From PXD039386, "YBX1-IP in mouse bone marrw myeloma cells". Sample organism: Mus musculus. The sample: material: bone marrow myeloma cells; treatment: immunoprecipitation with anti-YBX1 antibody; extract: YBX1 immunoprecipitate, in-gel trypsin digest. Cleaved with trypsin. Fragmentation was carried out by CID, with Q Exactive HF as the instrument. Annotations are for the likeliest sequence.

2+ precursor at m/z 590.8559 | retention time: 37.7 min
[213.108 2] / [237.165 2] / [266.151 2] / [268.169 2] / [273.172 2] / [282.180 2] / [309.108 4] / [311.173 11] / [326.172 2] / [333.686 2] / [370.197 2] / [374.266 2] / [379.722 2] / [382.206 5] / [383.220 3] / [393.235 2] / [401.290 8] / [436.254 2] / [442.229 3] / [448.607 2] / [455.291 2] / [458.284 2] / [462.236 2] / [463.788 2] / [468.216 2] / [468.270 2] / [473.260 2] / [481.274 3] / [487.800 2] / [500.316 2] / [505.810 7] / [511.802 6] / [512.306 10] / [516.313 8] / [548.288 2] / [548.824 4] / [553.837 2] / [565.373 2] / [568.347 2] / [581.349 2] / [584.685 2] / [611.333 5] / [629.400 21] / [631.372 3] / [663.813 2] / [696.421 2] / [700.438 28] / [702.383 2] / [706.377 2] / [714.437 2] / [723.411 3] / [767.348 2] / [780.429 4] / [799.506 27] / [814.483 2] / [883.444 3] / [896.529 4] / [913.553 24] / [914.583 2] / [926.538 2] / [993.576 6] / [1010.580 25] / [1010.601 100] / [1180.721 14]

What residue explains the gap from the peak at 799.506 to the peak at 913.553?
Subtraction gives 114.047, which matches the residue mass of asparagine (N) (114.043).

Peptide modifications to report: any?
Yes, it is modified: carbamidomethylation on the N-terminus.

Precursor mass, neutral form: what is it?
1179.697 Da; that is (m/z − 1.00728) times 2.

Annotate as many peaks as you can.
401.290 is y3 +LLR; 516.313 is y4 +D; 629.400 is y5 +L; 700.438 is y6 +A; 799.506 is y7 +V; 913.553 is y8 +N; 1010.601 is y9 +P; 505.810 is y9++; 268.169 is b2 +[Carbamidomethyl]-LP; 382.206 is b3 +N; 481.274 is b4 +V; 780.429 is b7 +ALD; 896.529 is y8-NH3; 993.576 is y9-NH3; 311.173 is PNV internal; 455.291 is LDLL internal

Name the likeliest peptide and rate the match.
1. [Carbamidomethyl]-LPNVALDLLR, strong

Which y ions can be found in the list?
y3, y4, y5, y6, y7, y8 and y9.

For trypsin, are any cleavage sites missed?
Count: 0.

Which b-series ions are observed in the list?
b2, b3, b4 and b7.

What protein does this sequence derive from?
Myb-binding protein 1A (Mybbp1a, Q7TPV4), residues 262 to 271.